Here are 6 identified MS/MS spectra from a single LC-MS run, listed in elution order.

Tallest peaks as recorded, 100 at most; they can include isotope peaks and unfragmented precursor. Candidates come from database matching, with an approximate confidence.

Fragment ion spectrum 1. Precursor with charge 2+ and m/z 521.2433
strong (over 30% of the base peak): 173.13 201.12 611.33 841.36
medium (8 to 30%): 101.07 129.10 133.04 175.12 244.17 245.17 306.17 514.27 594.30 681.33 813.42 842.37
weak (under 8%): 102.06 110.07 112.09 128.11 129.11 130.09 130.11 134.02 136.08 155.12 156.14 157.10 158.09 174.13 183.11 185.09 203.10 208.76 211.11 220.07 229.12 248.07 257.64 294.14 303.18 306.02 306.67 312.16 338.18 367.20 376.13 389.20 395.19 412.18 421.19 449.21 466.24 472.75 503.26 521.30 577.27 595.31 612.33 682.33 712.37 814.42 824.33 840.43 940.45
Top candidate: TVC[Carbamidomethyl]SQQYR
How sure: confident
Mods: carbamidomethylation on C3
Monoisotopic mass: 1040.4709 Da
Interpreted peaks: 101.07 imm(Q); 112.09 imm(R-17); 129.11 imm(R); 133.04 imm(C(cam)); 136.08 imm(Y); 158.09 y1-17; 173.13 a2; 174.13 a2 13C; 175.12 y1; 183.11 b2-18; 201.12 b2; 220.07 internal C[Carbamidomethyl]S-28; 248.07 internal C[Carbamidomethyl]S; 338.18 y2; 376.13 internal C[Carbamidomethyl]SQ; 412.18 y6-18^2+; 421.19 y6^2+; 449.21 y3-17; 466.24 y3; 577.27 y4-17; 594.30 y4; 681.33 y5; 682.33 y5 13C; 824.33 y6-17; 841.36 y6; 842.37 y6 13C

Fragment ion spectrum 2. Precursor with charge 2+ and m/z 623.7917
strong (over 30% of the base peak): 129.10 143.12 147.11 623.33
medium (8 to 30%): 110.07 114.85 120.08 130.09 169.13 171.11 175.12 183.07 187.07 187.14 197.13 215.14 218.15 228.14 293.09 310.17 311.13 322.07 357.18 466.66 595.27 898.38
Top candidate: GLGEC[Carbamidomethyl]HLMMAK
How sure: confident
Mods: carbamidomethylation on C5
Monoisotopic mass: 1245.5668 Da
Interpreted peaks: 110.07 imm(H); 129.10 y1-18; 130.09 y1-17; 143.12 a2; 147.11 y1; 171.11 b2; 187.07 internal GE; 218.15 y2; 228.14 b3; 357.18 b4; 595.27 y10^2+; 898.38 b8

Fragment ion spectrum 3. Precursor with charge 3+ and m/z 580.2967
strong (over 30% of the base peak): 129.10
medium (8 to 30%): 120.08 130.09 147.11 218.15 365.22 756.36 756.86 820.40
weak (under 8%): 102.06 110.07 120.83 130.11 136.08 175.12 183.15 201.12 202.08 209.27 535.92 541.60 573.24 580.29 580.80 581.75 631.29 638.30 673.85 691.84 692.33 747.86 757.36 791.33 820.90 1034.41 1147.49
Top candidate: VKEDRFENNELFAK
How sure: confident
Mods: none
Monoisotopic mass: 1737.8686 Da
Interpreted peaks: 102.06 imm(E); 120.08 imm(F); 129.10 y1-18; 130.09 y1-17; 130.11 y1-18 13C; 147.11 y1; 201.12 y2-17; 218.15 y2; 365.22 y3; 580.29 precursor^3+; 631.29 b10^2+; 691.84 y11^2+; 756.36 y12^2+; 756.86 y12^2+ 13C; 757.36 y12^2+ 13C2; 820.40 y13^2+; 820.90 y13^2+ 13C

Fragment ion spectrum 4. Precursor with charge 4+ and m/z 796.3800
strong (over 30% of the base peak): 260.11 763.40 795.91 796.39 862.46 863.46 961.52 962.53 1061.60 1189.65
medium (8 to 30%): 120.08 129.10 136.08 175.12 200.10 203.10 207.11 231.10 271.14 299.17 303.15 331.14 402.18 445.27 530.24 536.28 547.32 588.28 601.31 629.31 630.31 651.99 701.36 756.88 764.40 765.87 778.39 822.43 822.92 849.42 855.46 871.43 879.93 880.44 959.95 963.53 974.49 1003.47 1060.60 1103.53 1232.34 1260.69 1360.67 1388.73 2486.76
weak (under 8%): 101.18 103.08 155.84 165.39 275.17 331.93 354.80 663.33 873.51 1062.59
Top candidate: YAELRDTINTSC[Carbamidomethyl]DIELLAAC[Carbamidomethyl]REEFHR
How sure: probable
Mods: carbamidomethylation on C12 and carbamidomethylation on C20
Monoisotopic mass: 3181.4921 Da
Interpreted peaks: 120.08 imm(F); 136.08 imm(Y); 175.12 y1; 207.11 a2; 588.28 y4; 701.36 y11^2+; 756.88 y12-18^2+; 765.87 y12^2+; 822.43 y13^2+; 849.42 b7; 871.43 y14-17^2+; 879.93 y14^2+; 959.95 y15^2+; 1003.47 y16^2+

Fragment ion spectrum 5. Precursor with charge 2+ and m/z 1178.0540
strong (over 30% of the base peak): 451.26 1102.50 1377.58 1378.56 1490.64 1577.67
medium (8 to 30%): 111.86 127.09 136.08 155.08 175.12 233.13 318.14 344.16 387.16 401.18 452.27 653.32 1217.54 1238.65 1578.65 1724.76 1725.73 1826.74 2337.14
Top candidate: VLGPYTFSIC[Carbamidomethyl]DTSNFSDYIR
How sure: probable
Mods: carbamidomethylation on C10
Monoisotopic mass: 2354.0889 Da
Interpreted peaks: 127.09 internal GP-28; 136.08 imm(Y); 155.08 internal GP; 175.12 y1; 318.14 internal GPY; 451.26 y3; 452.27 y3 13C; 653.32 y5; 1102.50 y9; 1217.54 y10; 1377.58 y11; 1490.64 y12; 1577.67 y13; 1724.76 y14

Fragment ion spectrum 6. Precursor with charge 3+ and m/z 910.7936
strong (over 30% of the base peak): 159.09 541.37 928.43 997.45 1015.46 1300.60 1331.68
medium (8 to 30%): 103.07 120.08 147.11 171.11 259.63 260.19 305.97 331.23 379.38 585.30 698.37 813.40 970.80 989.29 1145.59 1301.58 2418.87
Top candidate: RIEDALDDSIGDVWDFNLDPIALK
How sure: probable
Mods: none
Monoisotopic mass: 2729.3548 Da
Interpreted peaks: 120.08 imm(F); 147.11 y1; 159.09 imm(W); 171.11 internal IG; 260.19 y2; 331.23 y3; 541.37 y5; 585.30 b5; 698.37 b6; 813.40 b7; 928.43 b8; 997.45 b9-18; 1015.46 b9; 1300.60 b12; 1331.68 y11

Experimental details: Derived from Homo sapiens. Digestion enzyme: trypsin. Spectra were acquired on Q Exactive HF.